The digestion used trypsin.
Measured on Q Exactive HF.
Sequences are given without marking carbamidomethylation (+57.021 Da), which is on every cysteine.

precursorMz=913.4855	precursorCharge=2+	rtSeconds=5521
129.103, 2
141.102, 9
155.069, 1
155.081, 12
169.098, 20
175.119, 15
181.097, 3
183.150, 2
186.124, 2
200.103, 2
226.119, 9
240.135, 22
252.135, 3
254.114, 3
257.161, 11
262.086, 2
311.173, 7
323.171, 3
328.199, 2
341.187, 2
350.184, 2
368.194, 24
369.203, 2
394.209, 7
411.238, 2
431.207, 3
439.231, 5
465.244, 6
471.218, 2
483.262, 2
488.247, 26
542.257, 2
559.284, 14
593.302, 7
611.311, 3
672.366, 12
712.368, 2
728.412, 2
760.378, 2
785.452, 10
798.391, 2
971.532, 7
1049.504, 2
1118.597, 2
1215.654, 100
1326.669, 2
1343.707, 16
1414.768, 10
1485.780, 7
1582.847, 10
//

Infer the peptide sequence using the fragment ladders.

The neutral mass is 1824.956 Da for the 2+ precursor at m/z 913.4855.

Beginning at water plus a proton (19.018), read the y ions from the C-terminus:
y1 175.119: +156.101 = R
y(n) 488.247: +313.128 = residues left unassigned
y(n) 559.284: +71.037 = A
y(n) 672.366: +113.082 = L/I
y(n) 785.452: +113.086 = L/I
y(n) 971.532: +186.080 = W
y(n) 1118.597: +147.065 = F
y(n) 1215.654: +97.057 = P
y(n) 1343.707: +128.053 = Q
y(n) 1485.780: +142.073 = a mass that would fit A + A
y(n) 1582.847: +97.067 = P
Mass difference, last y ion to MH+: 243.12 = tentatively D + K, or G + W, or R + S, order unknown

b ladder, starting at 1.007 for a proton, read from the N-terminus:
b(n) 341.187: +340.180 = residues left unassigned
b(n) 483.262: +142.075 = a mass that would fit A + A
b(n) 611.311: +128.049 = Q

That gives [gap 243.12]P[gap 142.075]QPFWLLA[gap 313.128]R; these steps do not settle the rest. L stands for leucine or isoleucine, which have the same mass.

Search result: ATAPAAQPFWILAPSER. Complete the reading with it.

243.12: ATA, 243.122 by calculation
142.075: AA, 142.074 by calculation
313.128: PSE, 313.127 by calculation
The peptide's calculated mass is 1824.952 Da.

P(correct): 99%
Peak assignments: 141.102 (internal AP-CO) | 155.081 (b2-H2O) | 169.098 (internal AP) | 175.119 (y1) | 200.103 (internal AQ) | 226.119 (b3-H2O) | 240.135 (internal APA) | 311.173 (internal APAA) | 323.171 (b4-H2O) | 341.187 (b4) | 368.194 (internal PAAQ) | 394.209 (b5-H2O) | 431.207 (internal PFW) | 465.244 (b6-H2O) | 471.218 (y4-NH3) | 483.262 (b6) | 488.247 (y4) | 542.257 (y5-NH3) | 559.284 (y5) | 593.302 (b7-H2O) | 611.311 (b7) | 672.366 (y6) | 728.412 (internal PFWILA) | 785.452 (y7) | 971.532 (y8) | 1118.597 (y9) | 1215.654 (y10) | 1326.669 (y11-NH3) | 1343.707 (y11) | 1414.768 (y12) | 1485.780 (y13) | 1582.847 (y14)